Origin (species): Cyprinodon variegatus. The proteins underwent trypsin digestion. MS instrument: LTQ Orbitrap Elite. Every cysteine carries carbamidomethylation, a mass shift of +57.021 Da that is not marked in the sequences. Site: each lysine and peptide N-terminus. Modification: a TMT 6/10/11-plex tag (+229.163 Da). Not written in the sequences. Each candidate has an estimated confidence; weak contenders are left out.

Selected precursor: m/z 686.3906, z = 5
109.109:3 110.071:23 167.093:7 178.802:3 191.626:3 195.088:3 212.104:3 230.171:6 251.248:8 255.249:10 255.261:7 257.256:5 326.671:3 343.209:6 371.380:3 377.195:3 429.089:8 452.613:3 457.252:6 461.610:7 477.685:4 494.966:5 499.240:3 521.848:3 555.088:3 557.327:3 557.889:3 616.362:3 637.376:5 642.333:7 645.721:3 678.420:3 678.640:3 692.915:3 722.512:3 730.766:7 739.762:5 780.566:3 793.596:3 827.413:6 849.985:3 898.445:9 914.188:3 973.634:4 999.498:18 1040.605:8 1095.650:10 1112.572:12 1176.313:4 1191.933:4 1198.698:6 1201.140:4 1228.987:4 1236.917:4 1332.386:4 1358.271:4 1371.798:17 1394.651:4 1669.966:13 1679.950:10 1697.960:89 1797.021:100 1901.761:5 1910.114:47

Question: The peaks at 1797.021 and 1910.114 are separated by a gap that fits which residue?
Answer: gap=113.093; residue=leucine or isoleucine (L/I); residue mass=113.084

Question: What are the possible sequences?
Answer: RAEVKPNEVSEVIIGHVLTAGQGQNPAR
Confidence: 99%
Close rivals: none in contention

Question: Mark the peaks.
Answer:
immonium H 110.071
int(GH-CO) 167.093
int(GH) 195.088
int(PN) 212.104
whole tag 230.171
y3 343.209
y4 457.252
b8+++ 461.610
b5++ 521.848
b13+++ 637.376
y6 642.333
b16+++ 739.762
y8 827.413
y9 898.445
y10 999.498
b15++ 1040.605
y11 1112.572
a11 1669.966
b11-H2O 1679.950
b11 1697.960
b12 1797.021
b13 1910.114